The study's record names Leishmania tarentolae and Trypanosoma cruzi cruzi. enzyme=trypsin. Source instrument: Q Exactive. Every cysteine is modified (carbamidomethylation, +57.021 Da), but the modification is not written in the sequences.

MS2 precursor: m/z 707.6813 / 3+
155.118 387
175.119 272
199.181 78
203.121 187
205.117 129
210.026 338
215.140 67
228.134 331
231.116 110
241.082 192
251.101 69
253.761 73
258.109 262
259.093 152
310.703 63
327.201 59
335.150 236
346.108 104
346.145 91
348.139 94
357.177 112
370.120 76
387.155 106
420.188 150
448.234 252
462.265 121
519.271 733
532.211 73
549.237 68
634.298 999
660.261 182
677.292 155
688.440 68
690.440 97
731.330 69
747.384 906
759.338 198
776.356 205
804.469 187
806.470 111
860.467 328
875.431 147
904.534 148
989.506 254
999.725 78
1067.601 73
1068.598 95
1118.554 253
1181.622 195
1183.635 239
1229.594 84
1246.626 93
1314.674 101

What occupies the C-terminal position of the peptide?
The residue is arginine (R).

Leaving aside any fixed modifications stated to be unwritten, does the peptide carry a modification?
None to report.

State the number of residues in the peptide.
Number of residues: 19.

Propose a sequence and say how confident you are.
FSNAEGAVVQEELLDALCR
Match probability: 99%

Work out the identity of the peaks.
175.119: y1 | 335.150: y2 | 448.234: y3 | 519.271: y4 | 634.298: y5 | 747.384: y6 | 860.467: y7 | 989.506: y8 | 1118.554: y9 | 420.188: b4 | 549.237: b5 | 677.292: b7 | 776.356: b8 | 875.431: b9 | 1229.594: y10-NH3 | 532.211: b5-NH3 | 660.261: b7-NH3 | 759.338: b8-NH3 | 228.134: VQ internal | 241.082: EE-H2O internal | 258.109: QE internal | 259.093: EE internal | 327.201: VVQ internal | 357.177: VQE internal | 387.155: QEE internal

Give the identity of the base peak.
The signal at m/z 634.298 corresponds to y5, namely the last 5 residues (DALCR), charge 1+.

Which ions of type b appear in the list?
b4, b5, b7, b8 and b9.

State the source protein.
Uncharacterized protein (LtaPh_3549900, A0A640KU21, Leishmania tarentolae), residues 410 to 428.

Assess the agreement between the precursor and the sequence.
Calculation gives m/z 707.6809, hence an error of +0.6 ppm.